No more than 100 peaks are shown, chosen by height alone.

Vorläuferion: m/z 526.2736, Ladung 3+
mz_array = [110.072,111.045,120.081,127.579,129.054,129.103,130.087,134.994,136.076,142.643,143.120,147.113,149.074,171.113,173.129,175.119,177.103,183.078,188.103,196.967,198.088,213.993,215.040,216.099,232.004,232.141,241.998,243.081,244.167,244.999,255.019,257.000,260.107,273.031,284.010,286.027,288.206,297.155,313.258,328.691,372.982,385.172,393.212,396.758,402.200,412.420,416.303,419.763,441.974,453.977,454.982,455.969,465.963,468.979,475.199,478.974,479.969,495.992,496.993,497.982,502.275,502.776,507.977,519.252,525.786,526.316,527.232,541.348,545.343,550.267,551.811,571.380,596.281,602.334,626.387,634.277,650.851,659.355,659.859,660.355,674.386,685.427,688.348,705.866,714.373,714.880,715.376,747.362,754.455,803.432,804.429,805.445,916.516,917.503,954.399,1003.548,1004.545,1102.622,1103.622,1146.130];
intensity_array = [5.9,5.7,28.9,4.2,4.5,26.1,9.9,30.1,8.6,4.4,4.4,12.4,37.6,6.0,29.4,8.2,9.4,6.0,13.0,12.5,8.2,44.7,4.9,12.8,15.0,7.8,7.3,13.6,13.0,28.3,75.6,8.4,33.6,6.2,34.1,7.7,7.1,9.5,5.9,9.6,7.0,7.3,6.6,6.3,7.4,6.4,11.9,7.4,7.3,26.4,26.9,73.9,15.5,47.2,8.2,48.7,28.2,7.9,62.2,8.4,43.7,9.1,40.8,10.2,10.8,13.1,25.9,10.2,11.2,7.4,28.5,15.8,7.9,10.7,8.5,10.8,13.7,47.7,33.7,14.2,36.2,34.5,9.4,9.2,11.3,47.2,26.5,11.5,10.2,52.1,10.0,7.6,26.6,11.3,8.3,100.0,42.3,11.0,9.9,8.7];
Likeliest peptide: MQNTVSLEEELRK (prob. 0.99)
PTMs: none | Calculated mass: 1575.7927 Da | Precursor mass error: +4.0 ppm | Matched intensity: 38% | Cleavages seen: 10 of 12 | Taxon: Homo sapiens | Precursor neutral mass: 1575.799 Da
Ion assignments:
* 129.10 = y1-H2O
* 130.09 = y1-NH3
* 147.11 = y1
* 243.08 = b2-NH3
* 260.11 = b2
* 328.69 = y5-H2O^2
* 393.21 = y6-H2O^2
* 402.20 = NTVS internal
* 416.30 = y3
* 475.20 = b4
* 502.28 = y8^2
* 502.78 = y8^2 M+1
* 545.34 = y4
* 551.81 = y9^2
* 602.33 = y10^2
* 650.85 = y11-NH3^2
* 659.36 = y11^2
* 659.86 = y11^2 M+1
* 660.36 = y11^2 M+2
* 674.39 = y5
* 714.37 = y12-H2O^2
* 714.88 = y12-NH3^2
* 715.38 = y12-NH3^2 M+1
* 803.43 = y6
* 804.43 = y6 M+1
* 916.52 = y7
* 1003.55 = y8
* 1004.55 = y8 M+1
* 1102.62 = y9
* 1103.62 = y9 M+1

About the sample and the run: The origin of the sample is Homo sapiens. Fragmentation was done with HCD.